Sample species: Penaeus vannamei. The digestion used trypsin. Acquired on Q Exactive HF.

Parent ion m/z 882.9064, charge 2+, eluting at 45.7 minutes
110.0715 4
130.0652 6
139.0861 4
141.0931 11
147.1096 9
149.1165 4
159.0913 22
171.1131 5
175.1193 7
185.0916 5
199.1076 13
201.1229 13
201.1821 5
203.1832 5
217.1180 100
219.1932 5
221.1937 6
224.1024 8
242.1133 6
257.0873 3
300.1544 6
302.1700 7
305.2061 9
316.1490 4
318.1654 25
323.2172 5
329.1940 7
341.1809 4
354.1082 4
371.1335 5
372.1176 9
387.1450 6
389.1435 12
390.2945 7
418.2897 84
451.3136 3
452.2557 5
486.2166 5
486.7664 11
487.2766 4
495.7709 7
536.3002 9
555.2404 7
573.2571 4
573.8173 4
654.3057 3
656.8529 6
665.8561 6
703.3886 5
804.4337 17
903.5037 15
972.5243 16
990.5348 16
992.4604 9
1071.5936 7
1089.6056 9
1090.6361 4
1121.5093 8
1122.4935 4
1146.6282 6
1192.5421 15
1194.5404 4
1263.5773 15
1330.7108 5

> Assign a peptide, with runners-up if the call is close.
  WSDIAAEC[+57.0215]ENFLGPR, almost certain

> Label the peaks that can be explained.
imm(W)	159.0913
y1	175.1193
y3	329.1940
b3-H2O	371.1335
b3	389.1435
y6	703.3886
y8	992.4604
y9	1121.5093
y10	1192.5421
y11	1263.5773

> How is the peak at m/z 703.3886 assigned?
It is y6 at m/z 703.3886: the last 6 residues (NFLGPR), charge 1+.

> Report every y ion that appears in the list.
y1, y3, y6, y8, y9, y10 and y11.

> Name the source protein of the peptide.
Alpha-amylase (Q26193), residues 37 to 51 (other genes whose proteins hold it: 4).